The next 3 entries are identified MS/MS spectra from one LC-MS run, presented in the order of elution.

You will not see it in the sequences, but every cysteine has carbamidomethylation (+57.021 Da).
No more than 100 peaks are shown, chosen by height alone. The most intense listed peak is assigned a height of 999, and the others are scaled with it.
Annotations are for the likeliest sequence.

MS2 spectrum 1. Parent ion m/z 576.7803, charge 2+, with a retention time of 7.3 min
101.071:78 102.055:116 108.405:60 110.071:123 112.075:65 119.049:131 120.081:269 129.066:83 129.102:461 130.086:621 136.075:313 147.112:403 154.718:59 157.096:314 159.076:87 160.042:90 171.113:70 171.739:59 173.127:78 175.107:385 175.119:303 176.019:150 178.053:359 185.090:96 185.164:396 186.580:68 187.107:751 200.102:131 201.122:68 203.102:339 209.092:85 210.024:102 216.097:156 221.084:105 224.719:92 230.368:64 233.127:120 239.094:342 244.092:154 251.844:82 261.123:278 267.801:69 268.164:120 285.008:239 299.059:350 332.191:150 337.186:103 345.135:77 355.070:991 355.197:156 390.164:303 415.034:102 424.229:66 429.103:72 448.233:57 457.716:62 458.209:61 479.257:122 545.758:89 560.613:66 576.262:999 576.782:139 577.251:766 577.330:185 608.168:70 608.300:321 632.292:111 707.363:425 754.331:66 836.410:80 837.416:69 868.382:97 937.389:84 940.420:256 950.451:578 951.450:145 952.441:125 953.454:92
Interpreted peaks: 101.071 = imm(Q) | 102.055 = imm(E) | 120.081 = imm(F) | 129.102 = y1-18 | 130.086 = y1-17 | 147.112 = y1 | 175.107 = a2 | 185.090 = b2-18 | 203.102 = b2 | 332.191 = y3 | 479.257 = y4 | 608.300 = y5 | 707.363 = y6 | 836.410 = y7 | 837.416 = y7+i | 950.451 = y8 | 951.450 = y8+i
Candidate: TTNEVQ(deam)FGQK (confidence 99%)
PTMs: deamidation on Q6
Monoisotopic mass: 1151.5459 Da
Explained intensity: 29%
From protein: Dolichyl-diphosphooligosaccharide--protein glycosyltransferase subunit swp1 (swp1, Q54HG9)
Residues the ladder does not order: G8-Q9

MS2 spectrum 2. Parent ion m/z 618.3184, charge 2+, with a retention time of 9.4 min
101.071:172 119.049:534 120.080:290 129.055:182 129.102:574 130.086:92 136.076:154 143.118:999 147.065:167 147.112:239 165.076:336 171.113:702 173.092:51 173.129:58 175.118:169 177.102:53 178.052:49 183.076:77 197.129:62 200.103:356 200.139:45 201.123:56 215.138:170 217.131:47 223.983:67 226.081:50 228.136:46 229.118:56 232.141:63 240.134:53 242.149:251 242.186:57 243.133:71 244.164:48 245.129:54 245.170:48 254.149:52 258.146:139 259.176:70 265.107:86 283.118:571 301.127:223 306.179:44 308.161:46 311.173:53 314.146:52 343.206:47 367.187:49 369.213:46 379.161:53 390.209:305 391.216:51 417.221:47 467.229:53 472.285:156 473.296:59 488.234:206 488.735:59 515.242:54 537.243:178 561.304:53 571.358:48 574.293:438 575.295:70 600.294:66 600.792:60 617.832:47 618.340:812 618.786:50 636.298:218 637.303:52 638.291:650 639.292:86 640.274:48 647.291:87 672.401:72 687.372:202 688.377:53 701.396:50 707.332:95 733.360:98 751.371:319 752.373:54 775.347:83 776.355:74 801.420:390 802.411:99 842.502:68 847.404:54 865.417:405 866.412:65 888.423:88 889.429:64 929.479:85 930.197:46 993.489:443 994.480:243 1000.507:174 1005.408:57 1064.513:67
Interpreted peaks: 101.071 = imm(Q) | 143.118 = a2 | 171.113 = b2 | 175.118 = y1 | 232.141 = y2 | 242.149 = b3 | 314.146 = int(AQN) | 367.187 = y7-18^2 | 390.209 = y4 | 391.216 = y4+i | 488.234 = y9-18^2 | 488.735 = y9-18^2+i | 537.243 = y5 | 574.293 = y6-64 | 575.295 = y6-64+i | 638.291 = y6 | 639.292 = y6+i | 733.360 = y7-18 | 751.371 = y7 | 752.373 = y7+i | 801.420 = y8-64 | 847.404 = y8-18 | 865.417 = y8 | 866.412 = y8+i | 929.479 = y9-64 | 1064.513 = y10
Candidate: GLAQNLTM(ox)GTGR via the M+1 peak (confidence 99%)
PTMs: oxidation on M8
Monoisotopic mass: 1233.6136 Da
Explained intensity: 39%
Residues the ladder does not order: G1-L2, G9-T10

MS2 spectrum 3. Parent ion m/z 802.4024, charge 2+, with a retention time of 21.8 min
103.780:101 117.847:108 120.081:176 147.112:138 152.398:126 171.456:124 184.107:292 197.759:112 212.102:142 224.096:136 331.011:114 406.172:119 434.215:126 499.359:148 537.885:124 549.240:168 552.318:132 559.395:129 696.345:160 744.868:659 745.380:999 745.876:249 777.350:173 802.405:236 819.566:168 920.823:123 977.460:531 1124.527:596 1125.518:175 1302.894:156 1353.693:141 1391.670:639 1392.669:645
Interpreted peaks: 120.081 = imm(F) | 184.107 = a2 | 212.102 = b2 | 434.215 = y3 | 549.240 = y4 | 696.345 = y12^2 | 744.868 = y13^2 | 777.350 = y6 | 977.460 = y8 | 1124.527 = y9 | 1391.670 = y12 | 1392.669 = y12+i
Candidate: NPPGIFSILDDVCR via the M+1 peak (confidence 99%)
PTMs: only the fixed ones
Monoisotopic mass: 1601.7872 Da
Explained intensity: 53%
From protein: Myosin IC heavy chain (myoC, P42522)
Residues the ladder does not order: P3-I5, S7-I8, L9-D10, V12-R14

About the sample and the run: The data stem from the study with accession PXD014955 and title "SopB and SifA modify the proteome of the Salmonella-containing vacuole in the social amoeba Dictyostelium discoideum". The study's record names Dictyostelium discoideum and Salmonella enterica subsp. enterica serovar Typhimurium str. 14028S. Conditions of this sample: fraction: gel slice 1. The proteins underwent trypsin digestion. Acquisition: HCD on Q Exactive.